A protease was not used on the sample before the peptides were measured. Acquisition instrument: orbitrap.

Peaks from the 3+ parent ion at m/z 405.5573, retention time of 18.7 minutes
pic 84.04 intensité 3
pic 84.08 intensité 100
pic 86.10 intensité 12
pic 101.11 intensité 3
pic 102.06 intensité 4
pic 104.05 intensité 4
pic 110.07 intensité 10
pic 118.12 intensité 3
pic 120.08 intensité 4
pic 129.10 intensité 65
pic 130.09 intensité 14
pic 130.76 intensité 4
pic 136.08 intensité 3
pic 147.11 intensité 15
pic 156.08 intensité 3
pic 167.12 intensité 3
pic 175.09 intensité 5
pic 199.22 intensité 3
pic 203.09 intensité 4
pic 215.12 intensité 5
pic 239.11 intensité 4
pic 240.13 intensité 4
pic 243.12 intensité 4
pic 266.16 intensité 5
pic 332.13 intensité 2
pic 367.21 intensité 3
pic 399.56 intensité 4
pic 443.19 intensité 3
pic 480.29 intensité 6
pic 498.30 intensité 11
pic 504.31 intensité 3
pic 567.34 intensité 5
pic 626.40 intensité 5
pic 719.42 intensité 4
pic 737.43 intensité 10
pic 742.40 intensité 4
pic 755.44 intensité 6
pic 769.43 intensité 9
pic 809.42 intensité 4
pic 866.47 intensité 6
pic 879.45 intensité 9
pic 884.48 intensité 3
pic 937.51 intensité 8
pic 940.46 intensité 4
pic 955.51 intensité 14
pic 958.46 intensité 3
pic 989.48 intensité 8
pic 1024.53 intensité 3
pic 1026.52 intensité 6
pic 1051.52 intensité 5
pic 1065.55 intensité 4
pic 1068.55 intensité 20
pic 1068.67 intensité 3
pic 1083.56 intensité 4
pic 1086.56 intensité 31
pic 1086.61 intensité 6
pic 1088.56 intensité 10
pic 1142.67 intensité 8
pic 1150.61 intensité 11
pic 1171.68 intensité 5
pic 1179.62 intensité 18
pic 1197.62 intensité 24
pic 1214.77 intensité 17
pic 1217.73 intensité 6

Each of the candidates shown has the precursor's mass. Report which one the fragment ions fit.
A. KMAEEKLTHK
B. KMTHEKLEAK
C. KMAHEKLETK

The peptide is KMAEEKLTHK (A).

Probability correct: 99%
Fragment matches: [(84.08, "imm K-NH3"), (129.10, "y1-H2O"), (1086.56, "y9"), (1068.55, "b9"), (147.11, "y1"), (955.51, "y8"), (130.09, "y1-NH3"), (86.10, "imm L/I"), (498.30, "y4"), (737.43, "y6-H2O"), (110.07, "imm H"), (937.51, "y8-H2O"), (755.44, "y6"), (480.29, "y4-H2O"), (866.47, "y7-H2O"), (626.40, "y5"), (1051.52, "b9-NH3"), (266.16, "y2-H2O"), (104.05, "imm M"), (102.06, "imm E"), (243.12, "b2-NH3"), (884.48, "y7"), (443.19, "b4-NH3"), (84.04, "imm E-H2O"), (367.21, "y3-H2O"), (101.11, "a1"), (332.13, "internal MAE")]